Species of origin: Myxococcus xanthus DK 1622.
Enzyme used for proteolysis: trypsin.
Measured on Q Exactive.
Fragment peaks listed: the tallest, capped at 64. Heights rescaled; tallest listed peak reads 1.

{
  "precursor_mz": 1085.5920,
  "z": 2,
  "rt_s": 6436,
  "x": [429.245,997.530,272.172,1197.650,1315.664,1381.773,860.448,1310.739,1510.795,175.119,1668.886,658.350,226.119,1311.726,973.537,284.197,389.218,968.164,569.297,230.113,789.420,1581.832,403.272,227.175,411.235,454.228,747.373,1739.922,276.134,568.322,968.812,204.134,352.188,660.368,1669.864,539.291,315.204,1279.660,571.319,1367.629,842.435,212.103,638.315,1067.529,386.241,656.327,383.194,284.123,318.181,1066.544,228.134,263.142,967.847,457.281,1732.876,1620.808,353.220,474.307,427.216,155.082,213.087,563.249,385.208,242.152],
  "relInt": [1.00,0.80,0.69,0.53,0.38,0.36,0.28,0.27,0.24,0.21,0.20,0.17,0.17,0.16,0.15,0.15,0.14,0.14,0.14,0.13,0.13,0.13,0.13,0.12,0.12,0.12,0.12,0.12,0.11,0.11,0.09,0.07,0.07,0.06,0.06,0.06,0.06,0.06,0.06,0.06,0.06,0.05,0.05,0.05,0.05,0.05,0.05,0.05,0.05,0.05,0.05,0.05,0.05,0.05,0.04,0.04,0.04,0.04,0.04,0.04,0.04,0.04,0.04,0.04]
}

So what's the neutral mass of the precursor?
It comes to 2169.169 Da, via (m/z − 1.00728) × 2.

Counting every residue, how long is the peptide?
Its length is 21 residues.

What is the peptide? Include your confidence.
{"LLGFASAEALLSPLETQPQGK": "99%"}

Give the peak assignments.
- y2, 204.13
- y4, 429.25
- y6, 658.35
- y9, 997.53
- y11, 1197.65
- y12, 1310.74
- y13, 1381.77
- y14, 1510.80
- y15, 1581.83
- y16, 1668.89
- y17, 1739.92
- b2, 227.18
- b3, 284.20
- b7, 660.37
- b8, 789.42
- b9, 860.45
- b10, 973.54
- y4-H2O, 411.24
- y10-H2O, 1066.54
- y10-NH3, 1067.53
- b6-H2O, 571.32
- b9-H2O, 842.44
- internal TQ-H2O, 212.10
- internal QP, 226.12
- internal TQ, 230.11
- internal GFA, 276.13
- internal LGF, 318.18
- internal AEAL, 385.21
- internal LGFA, 389.22
- internal SPLE, 427.22
- internal PLETQ, 569.30

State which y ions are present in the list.
y2, y4, y6, y9, y11, y12, y13, y14, y15, y16 and y17.

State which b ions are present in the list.
b2, b3, b7, b8, b9 and b10.

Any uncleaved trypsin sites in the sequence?
Count: 0.

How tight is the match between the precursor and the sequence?
The calculated m/z is 1085.5913, so the error is +0.6 ppm.